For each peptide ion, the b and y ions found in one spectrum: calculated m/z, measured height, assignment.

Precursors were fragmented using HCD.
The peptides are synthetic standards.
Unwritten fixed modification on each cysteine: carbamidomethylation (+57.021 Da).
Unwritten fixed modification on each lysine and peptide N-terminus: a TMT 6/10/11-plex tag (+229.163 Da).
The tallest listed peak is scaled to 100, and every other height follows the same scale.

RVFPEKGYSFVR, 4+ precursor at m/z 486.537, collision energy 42
175.119[100] (y1);
193.639[56] (b1++);
243.174[6] (b2++);
274.187[10] (y2);
316.708[12] (b3++);
365.234[5] (b4++);
386.271[24] (b1);
405.925[6] (b6+++);
421.256[16] (y3);
424.932[19] (b7+++);
479.287[22] (b8+++);
485.340[6] (b2);
508.288[53] (y4);
543.319[22] (y7++);
590.343[7] (b11+++);
607.840[18] (y8++);
632.408[9] (b3);
636.895[12] (b7++);
656.367[52] (y9++);
671.351[18] (y5);
718.427[9] (b8++);
728.373[72] (y6);
729.901[8] (y10++);
761.943[13] (b9++);
858.503[17] (b5)

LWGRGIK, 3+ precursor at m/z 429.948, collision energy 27
245.184[2] (y2++);
273.694[2] (y3++);
343.254[18] (b1);
351.745[2] (y4++);
371.732[71] (b4++);
376.276[100] (y1);
380.256[5] (y5++);
400.242[13] (b5++);
456.784[14] (b6++);
473.295[30] (y6++);
489.360[14] (y2);
529.334[17] (b2);
546.381[57] (y3);
586.355[12] (b3)

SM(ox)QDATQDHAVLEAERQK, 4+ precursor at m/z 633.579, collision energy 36
317.202[4] (b1);
330.721[9] (y3++);
376.276[13] (y1);
430.761[22] (y5++);
464.238[4] (b2);
470.607[22] (y10+++);
504.334[6] (y2);
551.825[35] (y7++);
585.318[9] (y13+++);
601.359[74] (y8++);
608.997[6] (y14+++);
630.280[13] (b9++);
636.877[100] (y9++);
665.798[11] (b10++);
705.407[57] (y10++);
707.323[22] (b4);
715.333[9] (b11++);
762.920[41] (y11++);
771.875[4] (b12++);
778.360[9] (b5);
826.950[20] (y12++);
877.473[22] (y13++);
879.408[6] (b6);
1007.467[4] (b7);
1122.494[13] (b8)